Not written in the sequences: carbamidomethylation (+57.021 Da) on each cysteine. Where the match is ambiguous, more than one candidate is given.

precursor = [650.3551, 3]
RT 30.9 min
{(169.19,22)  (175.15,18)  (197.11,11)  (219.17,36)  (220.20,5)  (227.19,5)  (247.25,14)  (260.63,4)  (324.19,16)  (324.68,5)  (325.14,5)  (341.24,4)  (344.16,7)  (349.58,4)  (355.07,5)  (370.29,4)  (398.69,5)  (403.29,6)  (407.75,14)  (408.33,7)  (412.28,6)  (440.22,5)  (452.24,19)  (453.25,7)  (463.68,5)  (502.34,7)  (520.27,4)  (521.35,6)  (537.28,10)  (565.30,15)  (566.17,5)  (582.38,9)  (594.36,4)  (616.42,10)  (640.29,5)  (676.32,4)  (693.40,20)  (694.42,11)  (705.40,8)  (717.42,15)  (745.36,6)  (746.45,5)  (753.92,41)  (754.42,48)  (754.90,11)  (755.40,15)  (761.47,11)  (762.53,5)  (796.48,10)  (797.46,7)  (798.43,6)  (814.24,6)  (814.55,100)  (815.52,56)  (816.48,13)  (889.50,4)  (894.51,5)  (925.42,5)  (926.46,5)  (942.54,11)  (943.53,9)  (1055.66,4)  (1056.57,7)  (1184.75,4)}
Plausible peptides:
  FVPVPPEQLQPTNVLDR (99%)
PTMs: none | Chemical formula: C89H141N23O26 | Share of listed intensity explained: 47% | Bond coverage: 12 of 16 | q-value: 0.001 | From protein: isoleucine--tRNA ligase (CHLRE_16g651750v5, A8J9F3) | Taxon: Chlamydomonas reinhardtii
Fragment assignments:
y1 175.15
a2 219.17
b2 247.25
b3 344.16
y3 403.29
y7(2+) 407.75
y4 502.34
y5 616.42
y12(2+) 705.40
y6 717.42
y13(2+) 753.92
y7-H2O 796.48
y7 814.55
y7+i 815.52
b8 894.51
y8 942.54
y9 1055.66

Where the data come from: The analysed material came from Chlamydomonas reinhardtii. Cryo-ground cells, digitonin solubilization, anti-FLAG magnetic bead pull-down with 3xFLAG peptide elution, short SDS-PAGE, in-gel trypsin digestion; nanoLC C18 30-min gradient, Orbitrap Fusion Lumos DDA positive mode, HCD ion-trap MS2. The sample: material: cells; genotype: expressing Venus-3xFLAG-tagged chloroplast protein; treatment: anti-FLAG affinity purification; medium: TP medium, air bubbling, 150 umol photons m-2 s-1 light; extract: FLAG pull-down eluate, in-gel tryptic digest. The proteins underwent trypsin digestion. Which instrument? Orbitrap Fusion Lumos. Fragments were measured at unit resolution, so match them within 0.5 m/z.